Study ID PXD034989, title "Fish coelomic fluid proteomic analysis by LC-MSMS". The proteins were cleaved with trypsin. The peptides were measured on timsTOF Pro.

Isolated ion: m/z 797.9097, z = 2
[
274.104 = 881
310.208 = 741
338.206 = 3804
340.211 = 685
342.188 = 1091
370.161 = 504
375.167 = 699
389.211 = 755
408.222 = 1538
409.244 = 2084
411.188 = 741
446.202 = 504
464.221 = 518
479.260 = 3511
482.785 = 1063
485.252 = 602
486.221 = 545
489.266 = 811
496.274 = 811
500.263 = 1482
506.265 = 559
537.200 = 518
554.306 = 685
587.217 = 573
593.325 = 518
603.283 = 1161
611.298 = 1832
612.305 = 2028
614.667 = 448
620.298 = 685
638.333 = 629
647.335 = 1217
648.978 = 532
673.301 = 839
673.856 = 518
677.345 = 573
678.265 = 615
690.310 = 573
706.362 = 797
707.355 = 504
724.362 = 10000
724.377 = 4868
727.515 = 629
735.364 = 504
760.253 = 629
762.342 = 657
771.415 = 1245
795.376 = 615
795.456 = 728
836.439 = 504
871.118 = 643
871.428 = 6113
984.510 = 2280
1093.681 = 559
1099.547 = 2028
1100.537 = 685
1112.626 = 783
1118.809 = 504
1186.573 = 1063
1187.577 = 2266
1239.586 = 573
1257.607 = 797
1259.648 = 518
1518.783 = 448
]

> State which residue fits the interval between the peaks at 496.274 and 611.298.
It works out to 115.024, which fits aspartate (D) (residue mass 115.027).

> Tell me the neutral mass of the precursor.
Mass (neutral) 1593.805 Da, computed as (m/z − 1.00728) × 2.

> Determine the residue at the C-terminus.
K (lysine).

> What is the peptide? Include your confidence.
#1 [Gln->pyro-Glu]-QILASDLFSSAAFGGK 0.99

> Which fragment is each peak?
int. ASD 274.10
a3 310.21
b3 338.21
y4 408.22
b4 409.24
y5 479.26
b5 496.27
b6 611.30
y7-NH3 620.30
y14-NH3 2+ 677.35
b7-NH3 707.36
y8 724.36
b7 724.38
y9 871.43
y10 984.51
y11 1099.55
y12 1186.57
b12 1187.58
y13-H2O 1239.59
y13 1257.61

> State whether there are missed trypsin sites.
Count: 0.

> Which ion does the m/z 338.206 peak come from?
The m/z 338.206 peak is b3, meaning the first 3 residues (QIL), charge 1+.